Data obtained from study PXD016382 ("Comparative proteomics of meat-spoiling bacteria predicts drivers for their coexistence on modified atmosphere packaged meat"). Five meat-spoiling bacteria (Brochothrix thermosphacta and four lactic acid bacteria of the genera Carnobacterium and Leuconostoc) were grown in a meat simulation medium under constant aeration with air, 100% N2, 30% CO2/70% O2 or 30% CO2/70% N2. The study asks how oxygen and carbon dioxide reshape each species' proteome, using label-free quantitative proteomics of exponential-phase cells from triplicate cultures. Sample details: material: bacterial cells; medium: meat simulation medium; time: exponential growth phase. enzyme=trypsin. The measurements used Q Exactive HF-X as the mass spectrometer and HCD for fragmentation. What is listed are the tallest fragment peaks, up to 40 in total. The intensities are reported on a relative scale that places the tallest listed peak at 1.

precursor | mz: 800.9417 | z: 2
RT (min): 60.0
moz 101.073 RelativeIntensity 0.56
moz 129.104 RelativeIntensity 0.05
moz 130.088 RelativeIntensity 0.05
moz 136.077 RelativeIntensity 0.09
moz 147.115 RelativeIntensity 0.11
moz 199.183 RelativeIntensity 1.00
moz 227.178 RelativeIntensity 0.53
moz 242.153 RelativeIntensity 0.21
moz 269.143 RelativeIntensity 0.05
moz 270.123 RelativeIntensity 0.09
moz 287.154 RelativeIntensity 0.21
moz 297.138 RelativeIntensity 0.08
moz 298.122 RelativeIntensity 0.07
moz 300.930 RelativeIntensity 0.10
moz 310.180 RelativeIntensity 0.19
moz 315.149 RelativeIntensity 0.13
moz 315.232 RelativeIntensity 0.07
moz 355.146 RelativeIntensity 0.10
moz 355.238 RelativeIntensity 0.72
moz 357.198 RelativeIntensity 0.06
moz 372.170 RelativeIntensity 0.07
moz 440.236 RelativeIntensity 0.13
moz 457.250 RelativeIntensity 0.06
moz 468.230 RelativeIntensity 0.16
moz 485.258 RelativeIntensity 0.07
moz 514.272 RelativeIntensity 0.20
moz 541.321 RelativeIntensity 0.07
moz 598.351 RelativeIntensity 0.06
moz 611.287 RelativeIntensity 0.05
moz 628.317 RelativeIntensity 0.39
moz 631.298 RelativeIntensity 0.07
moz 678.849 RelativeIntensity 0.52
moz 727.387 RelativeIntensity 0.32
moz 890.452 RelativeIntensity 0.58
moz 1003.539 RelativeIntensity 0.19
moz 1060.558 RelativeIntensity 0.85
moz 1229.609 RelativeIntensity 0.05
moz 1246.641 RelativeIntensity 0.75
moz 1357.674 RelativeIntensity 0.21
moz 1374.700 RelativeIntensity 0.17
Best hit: IIQWGLYVNGFYK, probability 99%
Theoretical neutral mass: 1599.8449 Da; Mass error: +14.9 ppm; Matched intensity: 84%; Protein match: Peptidoglycan binding-like domain-containing protein (BN424_mp0034, A0A1Z5AWZ8); Protein's organism: Carnobacterium maltaromaticum; Measured neutral mass: 1599.869 Da
Annotated peaks:
moz 101.073 RelativeIntensity 0.56 id Q immonium
moz 129.104 RelativeIntensity 0.05 id y1-H2O
moz 130.088 RelativeIntensity 0.05 id y1-NH3
moz 136.077 RelativeIntensity 0.09 id Y immonium
moz 147.115 RelativeIntensity 0.11 id y1
moz 199.183 RelativeIntensity 1.00 id a2
moz 227.178 RelativeIntensity 0.53 id b2
moz 242.153 RelativeIntensity 0.21 id IQ internal
moz 269.143 RelativeIntensity 0.05 id n/a
moz 270.123 RelativeIntensity 0.09 id n/a
moz 287.154 RelativeIntensity 0.21 id QW-CO internal
moz 297.138 RelativeIntensity 0.08 id n/a
moz 298.122 RelativeIntensity 0.07 id n/a
moz 300.930 RelativeIntensity 0.10 id n/a
moz 310.180 RelativeIntensity 0.19 id y2
moz 315.149 RelativeIntensity 0.13 id QW internal
moz 315.232 RelativeIntensity 0.07 id n/a
moz 355.146 RelativeIntensity 0.10 id n/a
moz 355.238 RelativeIntensity 0.72 id b3
moz 357.198 RelativeIntensity 0.06 id WGL internal
moz 372.170 RelativeIntensity 0.07 id QWG internal
moz 440.236 RelativeIntensity 0.13 id n/a
moz 457.250 RelativeIntensity 0.06 id y3
moz 468.230 RelativeIntensity 0.16 id n/a
moz 485.258 RelativeIntensity 0.07 id IQWG internal
moz 514.272 RelativeIntensity 0.20 id y4
moz 541.321 RelativeIntensity 0.07 id b4
moz 598.351 RelativeIntensity 0.06 id n/a
moz 611.287 RelativeIntensity 0.05 id y5-NH3
moz 628.317 RelativeIntensity 0.39 id y5
moz 631.298 RelativeIntensity 0.07 id n/a
moz 678.849 RelativeIntensity 0.52 id n/a
moz 727.387 RelativeIntensity 0.32 id y6
moz 890.452 RelativeIntensity 0.58 id y7
moz 1003.539 RelativeIntensity 0.19 id y8
moz 1060.558 RelativeIntensity 0.85 id y9
moz 1229.609 RelativeIntensity 0.05 id y10-NH3
moz 1246.641 RelativeIntensity 0.75 id y10
moz 1357.674 RelativeIntensity 0.21 id y11-NH3
moz 1374.700 RelativeIntensity 0.17 id y11